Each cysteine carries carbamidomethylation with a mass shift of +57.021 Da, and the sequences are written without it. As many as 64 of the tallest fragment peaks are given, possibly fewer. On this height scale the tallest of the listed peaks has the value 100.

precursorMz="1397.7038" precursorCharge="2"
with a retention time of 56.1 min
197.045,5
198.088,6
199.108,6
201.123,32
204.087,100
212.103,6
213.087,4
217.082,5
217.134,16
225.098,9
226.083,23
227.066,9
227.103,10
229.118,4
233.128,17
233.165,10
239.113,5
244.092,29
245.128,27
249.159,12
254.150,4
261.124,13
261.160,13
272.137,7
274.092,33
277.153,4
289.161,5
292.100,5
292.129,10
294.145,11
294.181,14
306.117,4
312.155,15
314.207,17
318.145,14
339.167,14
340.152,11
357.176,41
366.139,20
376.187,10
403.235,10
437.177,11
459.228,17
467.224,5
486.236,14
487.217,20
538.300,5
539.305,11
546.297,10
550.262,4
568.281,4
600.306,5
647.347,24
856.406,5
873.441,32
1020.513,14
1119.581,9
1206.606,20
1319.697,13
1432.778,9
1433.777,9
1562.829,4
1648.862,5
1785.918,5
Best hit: QDLFLYQTHSEILSVFPETGSLGGR
Confidence: almost certain, 99%
Mods: none
Mass error: -1.5 ppm
Intensity explained: 42%
Protein match: Fibrocystin (PKHD1, P08F94)
Measured neutral mass: 2793.393 Da
Ions assigned:
197.045,5 <?>
198.088,6 <?>
199.108,6 <?>
201.123,32 <?>
204.087,100 <?>
212.103,6 <?>
213.087,4 <?>
217.082,5 <?>
217.134,16 <?>
225.098,9 <?>
226.083,23 <b2-H2O>
227.066,9 <b2-NH3>
227.103,10 <?>
229.118,4 <?>
233.128,17 <?>
233.165,10 <?>
239.113,5 <?>
244.092,29 <b2>
245.128,27 <?>
249.159,12 <?>
254.150,4 <?>
261.124,13 <?>
261.160,13 <?>
272.137,7 <y3-NH3>
274.092,33 <?>
277.153,4 <?>
289.161,5 <y3>
292.100,5 <?>
292.129,10 <?>
294.145,11 <?>
294.181,14 <?>
306.117,4 <?>
312.155,15 <?>
314.207,17 <internal ILS>
318.145,14 <?>
339.167,14 <b3-H2O>
340.152,11 <b3-NH3>
357.176,41 <b3>
366.139,20 <?>
376.187,10 <internal DLF>
403.235,10 <?>
437.177,11 <?>
459.228,17 <?>
467.224,5 <internal HSEI>
486.236,14 <b4-H2O>
487.217,20 <b4-NH3>
538.300,5 <?>
539.305,11 <?>
546.297,10 <y6>
550.262,4 <?>
568.281,4 <?>
600.306,5 <b5-NH3>
647.347,24 <y7>
856.406,5 <y9-NH3>
873.441,32 <y9>
1020.513,14 <y10>
1119.581,9 <y11>
1206.606,20 <y12>
1319.697,13 <y13>
1432.778,9 <y14>
1433.777,9 <y14 iso1>
1562.829,4 <?>
1648.862,5 <y16>
1785.918,5 <y17>

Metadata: The sample analysed here came from Homo sapiens. Experimental condition: material: urinary exosomes. Proteolysis: trypsin. Fragmentation used: HCD.